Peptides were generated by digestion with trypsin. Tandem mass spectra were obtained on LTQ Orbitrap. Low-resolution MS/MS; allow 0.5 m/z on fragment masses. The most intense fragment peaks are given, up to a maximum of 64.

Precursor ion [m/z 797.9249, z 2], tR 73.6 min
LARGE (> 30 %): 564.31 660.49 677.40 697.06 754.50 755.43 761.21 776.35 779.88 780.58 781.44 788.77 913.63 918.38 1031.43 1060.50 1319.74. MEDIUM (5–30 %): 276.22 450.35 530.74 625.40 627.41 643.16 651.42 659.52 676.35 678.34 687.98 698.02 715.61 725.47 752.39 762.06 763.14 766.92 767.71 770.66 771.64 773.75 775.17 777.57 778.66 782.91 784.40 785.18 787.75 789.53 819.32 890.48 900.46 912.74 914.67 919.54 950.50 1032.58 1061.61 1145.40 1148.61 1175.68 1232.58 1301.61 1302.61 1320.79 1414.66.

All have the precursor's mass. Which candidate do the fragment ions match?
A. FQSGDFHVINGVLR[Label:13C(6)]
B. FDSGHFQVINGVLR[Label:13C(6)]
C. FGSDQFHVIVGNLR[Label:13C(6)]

Pick A, FQSGDFHVINGVLR[Label:13C(6)]. Series b and y, matched ions: 19 for A, 11 for B and 12 for C.

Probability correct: 0.99
Peak annotations:
* 450.35 = y4
* 564.31 = y5
* 677.40 = y6
* 776.35 = y7
* 913.63 = y8
* 1060.50 = y9
* 530.74 = y9++
* 1175.68 = y10
* 1232.58 = y11
* 1319.74 = y12
* 660.49 = y12++
* 819.32 = b7
* 918.38 = b8
* 1031.43 = b9
* 1145.40 = b10
* 1301.61 = b12
* 1414.66 = b13
* 659.52 = y6-H2O
* 900.46 = b8-H2O
* 276.22 = b2 or y2-H2O
* 651.42 = b12++ or y12-H2O++
* 788.77 = precursor-H2O++
* 678.34 = y6 M+1
* 914.67 = y8 M+1
* 919.54 = b8 M+1
* 1032.58 = b9 M+1
* 1061.61 = y9 M+1
* 1302.61 = b12 M+1
* 1320.79 = y12 M+1